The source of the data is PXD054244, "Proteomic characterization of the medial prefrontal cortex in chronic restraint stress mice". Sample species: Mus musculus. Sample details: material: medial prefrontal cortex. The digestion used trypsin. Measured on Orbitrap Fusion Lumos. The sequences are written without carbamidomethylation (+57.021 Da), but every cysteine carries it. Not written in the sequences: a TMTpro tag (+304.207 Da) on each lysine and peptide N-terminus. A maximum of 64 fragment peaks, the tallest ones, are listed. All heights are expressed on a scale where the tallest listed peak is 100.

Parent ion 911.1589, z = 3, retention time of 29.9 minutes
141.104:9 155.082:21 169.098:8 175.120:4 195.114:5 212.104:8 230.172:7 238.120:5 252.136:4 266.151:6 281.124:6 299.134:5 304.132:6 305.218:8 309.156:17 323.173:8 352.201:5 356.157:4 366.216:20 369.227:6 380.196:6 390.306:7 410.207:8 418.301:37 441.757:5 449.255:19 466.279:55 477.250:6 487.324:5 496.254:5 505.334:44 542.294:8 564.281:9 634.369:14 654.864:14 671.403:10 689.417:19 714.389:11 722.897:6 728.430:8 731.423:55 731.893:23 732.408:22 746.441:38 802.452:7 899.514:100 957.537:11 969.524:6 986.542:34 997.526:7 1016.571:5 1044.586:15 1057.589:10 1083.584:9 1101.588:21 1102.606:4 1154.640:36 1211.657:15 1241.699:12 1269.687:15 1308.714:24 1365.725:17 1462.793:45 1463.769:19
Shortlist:
1. ISPSGPGGSGPAPGPGPASPAPPAPPPR (99%)
Molecular formula: C116[13C]7H192N32[15N]2O36 | Error: +4.9 ppm | Share of listed intensity explained: 86% | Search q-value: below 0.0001 | From protein: SH3 and multiple ankyrin repeat domains protein 3 (Shank3, Q4ACU6) | Species: Mus musculus | Measured neutral mass: 2730.455 Da | Residues whose order the peaks leave open: P3-S4, P6-G8, S9-G10, P11-A12, P23-A24
Labelled peaks: internal PA-CO (141.104), internal GP (155.082), internal PA (169.098), y1 (175.120), internal PP (195.114), internal GPG (212.104), internal PGP (252.136), internal PAP (266.151), internal SGPG (299.134), whole tag (305.218), internal PGPG (309.156), internal GPAP (323.173), y3-NH3 (352.201), internal PGGSG (356.157), y7++ (366.216), y3 (369.227), a1 (390.306), internal PGPAS (410.207), b1 (418.301), y4-NH3 (449.255), y4 (466.279), internal PAPGPG (477.250), b2-H2O (487.324), b2 (505.334), y6 (634.369), y14++ (654.864), b4-H2O (671.403), b4 (689.417), y7-NH3 (714.389), y16-H2O++ (722.897), b5-H2O (728.430), y7 (731.423), y16++ (731.893), b5 (746.441), y8 (802.452), y9 (899.514), b8 (957.537), y10-NH3 (969.524), y10 (986.542), y11 (1057.589), b10-H2O (1083.584), b10 (1101.588), y12 (1154.640), y13 (1211.657), b12 (1269.687), y14 (1308.714), y15 (1365.725), y16 (1462.793)